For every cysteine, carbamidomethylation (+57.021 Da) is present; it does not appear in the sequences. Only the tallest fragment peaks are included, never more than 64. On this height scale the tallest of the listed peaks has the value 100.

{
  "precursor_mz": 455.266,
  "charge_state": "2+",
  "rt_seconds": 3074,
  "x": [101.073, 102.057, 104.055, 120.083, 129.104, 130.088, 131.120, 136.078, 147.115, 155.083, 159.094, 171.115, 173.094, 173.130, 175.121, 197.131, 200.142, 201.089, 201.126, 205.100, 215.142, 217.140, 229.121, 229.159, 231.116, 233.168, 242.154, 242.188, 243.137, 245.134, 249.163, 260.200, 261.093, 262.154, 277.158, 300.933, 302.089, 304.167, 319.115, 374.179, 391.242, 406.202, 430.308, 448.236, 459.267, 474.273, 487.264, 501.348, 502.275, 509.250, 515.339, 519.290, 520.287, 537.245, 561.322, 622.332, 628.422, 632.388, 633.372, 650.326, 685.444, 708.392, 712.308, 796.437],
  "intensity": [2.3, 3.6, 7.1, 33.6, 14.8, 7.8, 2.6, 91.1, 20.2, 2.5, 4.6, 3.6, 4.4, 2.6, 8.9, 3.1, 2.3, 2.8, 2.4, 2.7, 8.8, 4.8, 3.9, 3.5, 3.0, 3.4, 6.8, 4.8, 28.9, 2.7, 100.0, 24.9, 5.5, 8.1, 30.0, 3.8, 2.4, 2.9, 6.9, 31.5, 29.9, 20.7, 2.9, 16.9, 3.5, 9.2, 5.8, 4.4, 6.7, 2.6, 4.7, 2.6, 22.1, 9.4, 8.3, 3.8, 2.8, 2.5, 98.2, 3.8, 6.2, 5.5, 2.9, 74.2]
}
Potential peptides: {"IYLEMLK": "99%"}
Monoisotopic mass: 908.5041 Da; Protein match: Transglycosylase domain-containing protein (RAK27_06790, A0AAW9JXX1); Position in protein: 739-745; Observed mass: 908.517 Da
Assignments: [(102.057, "immonium E"), (104.055, "immonium M"), (129.104, "y1-H2O"), (130.088, "y1-NH3"), (136.078, "immonium Y"), (147.115, "y1"), (215.142, "int(LE-CO)"), (217.140, "int(ML-CO)"), (242.188, "y2-H2O"), (243.137, "int(LE)"), (245.134, "int(ML)"), (249.163, "a2"), (260.200, "y2"), (261.093, "int(EM)"), (277.158, "b2"), (374.179, "int(LEM)"), (391.242, "y3"), (406.202, "int(YLE)"), (487.264, "int(LEML)"), (502.275, "y4-H2O"), (519.290, "b4"), (520.287, "y4"), (537.245, "int(YLEM)"), (622.332, "a5"), (633.372, "y5"), (650.326, "b5"), (796.437, "y6")]

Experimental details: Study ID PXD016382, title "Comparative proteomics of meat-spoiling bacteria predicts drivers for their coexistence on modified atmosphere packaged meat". Sample conditions: material: bacterial cells; medium: meat simulation medium; time: exponential growth phase. Peptides were produced with trypsin as the protease. Acquired on Q Exactive HF-X with HCD.